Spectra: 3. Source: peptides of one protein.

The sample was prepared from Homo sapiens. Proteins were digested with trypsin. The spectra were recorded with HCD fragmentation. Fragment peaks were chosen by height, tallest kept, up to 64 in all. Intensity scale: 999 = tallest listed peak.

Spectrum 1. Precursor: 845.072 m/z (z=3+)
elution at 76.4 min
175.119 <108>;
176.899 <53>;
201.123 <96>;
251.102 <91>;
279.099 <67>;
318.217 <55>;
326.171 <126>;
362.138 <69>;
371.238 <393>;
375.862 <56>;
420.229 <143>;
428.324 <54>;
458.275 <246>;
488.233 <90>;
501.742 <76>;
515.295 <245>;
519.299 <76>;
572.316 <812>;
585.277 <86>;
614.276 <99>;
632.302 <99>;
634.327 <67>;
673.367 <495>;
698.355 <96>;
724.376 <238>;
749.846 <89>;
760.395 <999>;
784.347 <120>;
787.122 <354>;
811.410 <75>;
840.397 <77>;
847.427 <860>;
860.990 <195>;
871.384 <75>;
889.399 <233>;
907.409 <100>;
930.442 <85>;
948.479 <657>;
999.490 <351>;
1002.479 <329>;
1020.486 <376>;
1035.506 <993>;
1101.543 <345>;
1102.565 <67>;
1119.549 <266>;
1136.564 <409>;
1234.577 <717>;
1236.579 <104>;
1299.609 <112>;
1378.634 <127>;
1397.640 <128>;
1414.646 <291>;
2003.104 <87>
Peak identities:
175.12	y1
371.24	y3
458.28	y4
515.30	y5
572.32	y6
673.37	y7
760.40	y8
847.43	y9
948.48	y10
1035.51	y11
1136.56	y12
1299.61	y13
1414.65	y14
201.12	b2
488.23	b5
907.41	b10
1020.49	b11
1119.55	b12
1234.58	b13
1397.64	b14
614.28	b7-H2O
889.40	b10-H2O
1002.48	b11-H2O
1101.54	b12-H2O
251.10	DY-CO internal
279.10	DY internal
Suggested sequence: VTGTEGSSSTLVDYTSTSSTGGSPVR
Match probability: 99%

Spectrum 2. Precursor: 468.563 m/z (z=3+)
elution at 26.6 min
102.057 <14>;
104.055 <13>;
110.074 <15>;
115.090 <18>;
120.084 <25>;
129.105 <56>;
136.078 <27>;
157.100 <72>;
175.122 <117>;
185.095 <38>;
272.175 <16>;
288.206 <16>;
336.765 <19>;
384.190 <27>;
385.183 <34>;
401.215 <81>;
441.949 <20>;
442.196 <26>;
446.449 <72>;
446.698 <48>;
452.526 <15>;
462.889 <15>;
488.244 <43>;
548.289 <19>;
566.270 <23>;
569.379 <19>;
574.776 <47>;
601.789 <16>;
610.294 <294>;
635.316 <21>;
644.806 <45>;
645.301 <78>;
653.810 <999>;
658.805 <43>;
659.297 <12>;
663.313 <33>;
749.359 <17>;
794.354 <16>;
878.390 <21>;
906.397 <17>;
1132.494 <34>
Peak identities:
175.12	y1
401.22	y3
488.24	y4
635.32	y5
749.36	y6
878.39	y7
574.78	y9^2
610.29	y10^2
653.81	y11^2
185.10	b2
385.18	b7^2
384.19	y3-NH3
566.27	y9-NH3^2
601.79	y10-NH3^2
644.81	y11-H2O^2
645.30	y11-NH3^2
157.10	a2
462.89	precursor-NH3^3
120.08	imm. F
Suggested sequence: PSANRENFSPER
Match probability: 99%

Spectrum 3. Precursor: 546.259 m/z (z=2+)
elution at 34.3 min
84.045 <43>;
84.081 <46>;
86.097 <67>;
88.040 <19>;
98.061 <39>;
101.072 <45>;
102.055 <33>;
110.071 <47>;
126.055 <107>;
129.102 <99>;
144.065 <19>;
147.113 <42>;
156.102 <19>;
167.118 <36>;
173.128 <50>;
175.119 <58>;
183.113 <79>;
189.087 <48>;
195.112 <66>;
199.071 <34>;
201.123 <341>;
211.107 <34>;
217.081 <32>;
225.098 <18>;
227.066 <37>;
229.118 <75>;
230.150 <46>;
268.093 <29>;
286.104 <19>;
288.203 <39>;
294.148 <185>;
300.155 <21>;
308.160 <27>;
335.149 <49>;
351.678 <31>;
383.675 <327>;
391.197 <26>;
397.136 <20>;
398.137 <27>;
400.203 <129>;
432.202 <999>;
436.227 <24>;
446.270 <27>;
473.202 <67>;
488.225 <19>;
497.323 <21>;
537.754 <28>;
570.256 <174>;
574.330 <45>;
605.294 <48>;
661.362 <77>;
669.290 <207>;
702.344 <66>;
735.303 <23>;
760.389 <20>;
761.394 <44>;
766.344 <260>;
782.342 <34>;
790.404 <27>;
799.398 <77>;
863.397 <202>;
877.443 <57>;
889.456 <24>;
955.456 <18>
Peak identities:
147.11	y1
294.15	y2
669.29	y5
335.15	y5^2
766.34	y6
383.68	y6^2
863.40	y7
432.20	y7^2
229.12	b2
129.10	y1-H2O
230.15	y2-CH4SO
605.29	y5-CH4SO
702.34	y6-CH4SO
351.68	y6-CH4SO^2
799.40	y7-CH4SO
400.20	y7-CH4SO^2
211.11	b2-H2O
308.16	b3-H2O
102.06	a1
201.12	a2
167.12	PP-CO internal
195.11	PP internal
473.20	PPYD internal
570.26	PPPYD internal
84.05	imm. E-H2O
84.08	imm. K-NH3
88.04	imm. D
Suggested sequence: EVPPPYDM[Oxidation]K
Match probability: 99%

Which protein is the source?
E3 ubiquitin-protein ligase RBBP6 (RBBP6, Q7Z6E9).